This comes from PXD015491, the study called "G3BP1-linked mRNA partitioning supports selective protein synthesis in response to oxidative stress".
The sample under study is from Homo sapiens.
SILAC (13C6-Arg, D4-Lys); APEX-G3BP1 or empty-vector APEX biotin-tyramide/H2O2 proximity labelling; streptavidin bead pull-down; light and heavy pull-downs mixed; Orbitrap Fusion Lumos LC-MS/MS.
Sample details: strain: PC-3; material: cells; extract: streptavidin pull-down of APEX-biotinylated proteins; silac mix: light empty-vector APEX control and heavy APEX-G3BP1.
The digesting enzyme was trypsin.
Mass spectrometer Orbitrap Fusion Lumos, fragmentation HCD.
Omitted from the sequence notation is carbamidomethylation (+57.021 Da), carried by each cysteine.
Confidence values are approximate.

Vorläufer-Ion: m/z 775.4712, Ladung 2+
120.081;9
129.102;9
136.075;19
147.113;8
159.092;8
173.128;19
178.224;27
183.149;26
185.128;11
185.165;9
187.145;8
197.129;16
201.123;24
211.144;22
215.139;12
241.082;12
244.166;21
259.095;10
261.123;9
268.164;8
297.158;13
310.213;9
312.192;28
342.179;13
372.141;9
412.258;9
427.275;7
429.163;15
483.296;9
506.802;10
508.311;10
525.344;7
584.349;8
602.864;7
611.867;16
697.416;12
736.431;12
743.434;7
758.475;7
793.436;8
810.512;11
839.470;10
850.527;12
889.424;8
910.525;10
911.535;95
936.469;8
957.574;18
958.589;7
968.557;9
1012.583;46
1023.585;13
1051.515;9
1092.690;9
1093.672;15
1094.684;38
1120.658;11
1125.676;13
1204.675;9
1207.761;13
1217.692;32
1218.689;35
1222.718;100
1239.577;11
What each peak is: {"y1 +R(+10)": 185.128, "y4 +GQL": 483.296, "y6 +FL": 743.434, "y8 +PA": 911.535, "y9 +T": 1012.583, "y9++": 506.802, "y10 +I": 1125.676, "y11 +P": 1222.718, "y11++": 611.867, "b2 +IT": 215.139, "y11-H2O++": 602.864, "b2-H2O": 197.129, "b3-H2O": 310.213, "a2": 187.145, "internal TIP": 312.192, "internal LGQL": 412.258, "imm F": 120.081}
Proposed peptide: ITIPITPAFLGQLR(+10)
Estimated confidence: 0.99
Close rivals: none found
Mods: a heavy SILAC label on R14
Molecular formula: C67[13C]6H122N14[15N]4O18
Matched intensity: 39%
Cleavages seen: 8 of 13
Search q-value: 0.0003
Protein match: Sterile alpha motif domain-containing protein 9 (SAMD9, Q5K651)
Protein's organism: Homo sapiens